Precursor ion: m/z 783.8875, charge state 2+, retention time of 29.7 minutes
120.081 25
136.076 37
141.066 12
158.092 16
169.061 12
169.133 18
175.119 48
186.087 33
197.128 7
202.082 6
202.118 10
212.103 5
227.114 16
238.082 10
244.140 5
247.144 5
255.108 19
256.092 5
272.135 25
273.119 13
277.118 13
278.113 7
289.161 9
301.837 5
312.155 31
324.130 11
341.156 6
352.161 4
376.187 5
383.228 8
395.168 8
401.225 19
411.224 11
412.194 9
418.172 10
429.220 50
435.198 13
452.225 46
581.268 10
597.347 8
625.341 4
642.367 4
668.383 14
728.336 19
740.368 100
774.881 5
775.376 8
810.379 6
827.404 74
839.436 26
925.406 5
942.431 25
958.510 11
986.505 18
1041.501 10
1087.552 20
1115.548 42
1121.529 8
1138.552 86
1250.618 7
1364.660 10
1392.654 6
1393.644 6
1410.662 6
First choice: ANSRPVDVFEYNR, probability 99%
Molecular formula: C68H103N21O22
Monoisotopic mass: 1565.7587 Da
Error: +1.1 ppm
Share of listed intensity explained: 87%
Cleavages seen: 11 of 12
Protein match: Hemocyanin type 1 (A0A7R6RYX0)
Precursor neutral mass: 1565.760 Da
Labelled peaks: {"imm. F": 120.08, "imm. Y": 136.08, "a2": 158.09, "b2-17": 169.06, "int(PV-28)": 169.13, "y1": 175.12, "b2": 186.09, "int(PV)": 197.13, "int(NS)": 202.08, "int(SR)": 244.14, "int(VF)": 247.14, "b3-18": 255.11, "b3-17": 256.09, "y2-17": 272.14, "b3": 273.12, "int(FE)": 277.12, "int(YN)": 278.11, "y2": 289.16, "int(PVD)": 312.16, "int(VFE)": 376.19, "a4": 401.23, "int(PVDV)": 411.22, "b4-17": 412.19, "b4": 429.22, "y3-17": 435.20, "y3": 452.23, "y4": 581.27, "a6": 597.35, "b6": 625.34, "y5": 728.34, "b7": 740.37, "prec-18(2+)": 774.88, "prec-17(2+)": 775.38, "y6-17": 810.38, "y6": 827.40, "b8": 839.44, "y7-17": 925.41, "y7": 942.43, "a9": 958.51, "b9": 986.51, "y8": 1041.50, "a10": 1087.55, "b10": 1115.55, "y9-17": 1121.53, "y9": 1138.55, "y11-17": 1364.66, "b12": 1392.65}

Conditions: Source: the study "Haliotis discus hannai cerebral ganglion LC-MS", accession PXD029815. Sampled organism(s): Haliotis discus hannai. Conditions of this sample: run type: fraction series; material: cerebral ganglion; time of day: 00:00 (group D) and 12:00 (group L) mixed in TMT set. The proteins were cleaved with trypsin. Instrument: LTQ FT (fragmentation by HCD).